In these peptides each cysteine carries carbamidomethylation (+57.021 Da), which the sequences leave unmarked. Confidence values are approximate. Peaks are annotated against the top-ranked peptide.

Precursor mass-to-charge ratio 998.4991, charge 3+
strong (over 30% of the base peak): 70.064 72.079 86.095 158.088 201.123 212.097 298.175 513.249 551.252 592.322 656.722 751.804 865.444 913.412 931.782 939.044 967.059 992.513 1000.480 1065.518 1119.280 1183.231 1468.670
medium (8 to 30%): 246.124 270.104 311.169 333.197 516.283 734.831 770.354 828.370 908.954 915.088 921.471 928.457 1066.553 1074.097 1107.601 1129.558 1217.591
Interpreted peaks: no assignments
Sequences that fit: no reliable match
Measured neutral mass: 2992.475 Da

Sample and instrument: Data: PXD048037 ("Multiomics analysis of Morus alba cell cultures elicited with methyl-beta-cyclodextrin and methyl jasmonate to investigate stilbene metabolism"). Derived from Morus alba. The sample: material: suspension culture cells; extract: total protein, phenol extraction, tryptic digest; treatment: control (unelicited); time: 24 h. Protein digestion was performed with trypsin. The instrument in this experiment was 6550 iFunnel Q-TOF LC/MS; ions were fragmented by CID.